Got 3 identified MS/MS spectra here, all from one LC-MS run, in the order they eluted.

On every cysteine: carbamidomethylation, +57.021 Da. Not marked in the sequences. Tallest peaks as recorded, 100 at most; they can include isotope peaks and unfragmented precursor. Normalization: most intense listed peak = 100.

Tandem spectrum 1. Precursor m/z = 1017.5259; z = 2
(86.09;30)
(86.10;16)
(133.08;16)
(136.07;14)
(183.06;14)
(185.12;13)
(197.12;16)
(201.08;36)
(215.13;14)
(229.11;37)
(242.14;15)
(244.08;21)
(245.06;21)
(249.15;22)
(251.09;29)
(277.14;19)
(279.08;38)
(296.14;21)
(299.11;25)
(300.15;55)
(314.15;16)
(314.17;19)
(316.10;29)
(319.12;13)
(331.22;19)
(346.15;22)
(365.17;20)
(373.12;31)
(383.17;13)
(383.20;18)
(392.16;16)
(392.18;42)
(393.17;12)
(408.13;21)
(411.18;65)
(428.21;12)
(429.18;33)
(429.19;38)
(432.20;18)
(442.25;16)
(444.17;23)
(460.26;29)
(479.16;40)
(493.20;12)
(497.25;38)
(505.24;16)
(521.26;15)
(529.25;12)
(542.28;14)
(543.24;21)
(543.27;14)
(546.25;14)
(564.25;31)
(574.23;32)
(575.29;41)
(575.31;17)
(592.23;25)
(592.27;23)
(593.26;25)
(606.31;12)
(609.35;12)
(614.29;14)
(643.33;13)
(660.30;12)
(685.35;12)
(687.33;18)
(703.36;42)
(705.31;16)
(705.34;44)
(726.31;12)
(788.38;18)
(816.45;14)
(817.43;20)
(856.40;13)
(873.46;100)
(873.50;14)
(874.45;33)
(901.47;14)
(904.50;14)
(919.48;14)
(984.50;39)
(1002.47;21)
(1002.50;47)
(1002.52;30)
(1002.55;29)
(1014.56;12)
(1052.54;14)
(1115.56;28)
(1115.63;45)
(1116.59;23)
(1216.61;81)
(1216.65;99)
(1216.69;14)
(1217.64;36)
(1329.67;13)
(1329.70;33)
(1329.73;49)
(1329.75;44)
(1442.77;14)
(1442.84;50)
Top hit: EAIDYLLTLEGLQDEALK (99%)
Annotation: 575.31 y5; 703.36 y6 +Q; 816.45 y7 +L; 873.46 y8 +G; 1002.50 y9 +E; 1216.65 y11 +TL; 1329.73 y12 +L; 314.17 b3 +EAI; 429.19 b4 +D; 592.27 b5 +Y; 705.34 b6 +L; 919.48 b8 +LT; 685.35 y6-H2O; 984.50 y9-H2O; 687.33 b6-H2O; 901.47 b8-H2O; 1014.56 b9-H2O; 392.18 IDY internal; 444.17 QDEA internal; 86.10 Imm-L/I

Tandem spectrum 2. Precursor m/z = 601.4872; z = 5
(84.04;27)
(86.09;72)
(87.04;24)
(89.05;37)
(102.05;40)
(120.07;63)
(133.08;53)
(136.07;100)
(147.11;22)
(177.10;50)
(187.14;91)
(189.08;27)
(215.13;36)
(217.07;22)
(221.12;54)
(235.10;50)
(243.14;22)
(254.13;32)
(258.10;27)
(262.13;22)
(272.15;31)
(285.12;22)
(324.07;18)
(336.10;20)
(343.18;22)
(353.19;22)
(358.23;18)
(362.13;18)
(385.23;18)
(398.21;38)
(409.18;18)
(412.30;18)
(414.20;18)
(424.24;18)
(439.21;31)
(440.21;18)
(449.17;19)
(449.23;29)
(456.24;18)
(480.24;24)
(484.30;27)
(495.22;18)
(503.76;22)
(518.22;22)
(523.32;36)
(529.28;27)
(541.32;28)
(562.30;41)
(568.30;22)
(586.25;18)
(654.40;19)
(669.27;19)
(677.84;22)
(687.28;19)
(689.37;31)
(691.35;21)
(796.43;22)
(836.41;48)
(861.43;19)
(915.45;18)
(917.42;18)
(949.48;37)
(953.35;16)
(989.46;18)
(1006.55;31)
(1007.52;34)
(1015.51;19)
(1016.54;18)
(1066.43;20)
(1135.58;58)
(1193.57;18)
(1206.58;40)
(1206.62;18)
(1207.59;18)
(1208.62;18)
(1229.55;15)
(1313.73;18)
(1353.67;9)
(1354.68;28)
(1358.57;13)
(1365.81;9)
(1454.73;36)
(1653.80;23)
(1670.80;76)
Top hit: TIGLVGLGDQDTYSETFAEGIFHIYEK (90%)
Annotation: 689.37 y5; 1006.55 y8 +GIF; 1135.58 y9 +E; 568.30 y9 2+; 1206.62 y10 +A; 1353.67 y11 +F; 1454.73 y12 +T; 1670.80 y14 +SE; 917.42 y15 2+ +Y; 484.30 b5; 1653.80 y14-NH3; 523.32 b6-H2O; 86.09 Imm-L/I

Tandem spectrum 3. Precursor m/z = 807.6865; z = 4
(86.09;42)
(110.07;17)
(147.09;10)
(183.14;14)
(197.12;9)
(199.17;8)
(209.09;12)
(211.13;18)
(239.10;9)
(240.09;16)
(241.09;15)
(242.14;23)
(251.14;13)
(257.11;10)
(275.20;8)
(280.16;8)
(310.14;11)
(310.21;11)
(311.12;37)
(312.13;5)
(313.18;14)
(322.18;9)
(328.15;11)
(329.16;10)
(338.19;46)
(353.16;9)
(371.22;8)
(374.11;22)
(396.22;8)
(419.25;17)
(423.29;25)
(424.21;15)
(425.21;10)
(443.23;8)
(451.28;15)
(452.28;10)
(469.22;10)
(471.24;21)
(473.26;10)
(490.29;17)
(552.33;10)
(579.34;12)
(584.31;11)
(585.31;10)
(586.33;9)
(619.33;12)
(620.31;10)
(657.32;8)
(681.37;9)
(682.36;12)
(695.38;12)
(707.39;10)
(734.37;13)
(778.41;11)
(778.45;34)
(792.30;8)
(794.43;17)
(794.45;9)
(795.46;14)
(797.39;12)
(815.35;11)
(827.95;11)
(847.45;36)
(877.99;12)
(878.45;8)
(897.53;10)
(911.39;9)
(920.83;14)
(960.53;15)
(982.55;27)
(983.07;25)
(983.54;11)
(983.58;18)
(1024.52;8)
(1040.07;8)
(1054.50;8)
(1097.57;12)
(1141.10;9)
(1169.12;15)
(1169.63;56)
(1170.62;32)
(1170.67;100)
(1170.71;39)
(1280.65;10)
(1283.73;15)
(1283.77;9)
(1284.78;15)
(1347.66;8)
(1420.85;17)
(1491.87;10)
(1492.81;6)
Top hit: (pyro)-QILIQQALGSNDPIVYAHLPIILDEASGKK (90%)
Annotation: 619.33 y6; 734.37 y7 +D; 847.45 y8 +L; 960.53 y9 +I; 1170.67 y11 +PI; 1283.77 y12 +L; 1491.87 y14 +AH; 827.95 y15 2+ +Y; 982.55 y18 2+ +PIV; 1040.07 y19 2+ +D; 1169.12 y22 2+ +GSN; 579.34 b5; 778.45 b7 +QA; 310.21 a3; 471.24 ILDE internal; 681.37 PIVYAH internal

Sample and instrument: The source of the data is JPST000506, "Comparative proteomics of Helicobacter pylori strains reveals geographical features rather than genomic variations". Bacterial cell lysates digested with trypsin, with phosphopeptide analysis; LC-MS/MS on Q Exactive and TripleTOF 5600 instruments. Experimental condition: organism: Helicobacter pylori. Enzyme: trypsin.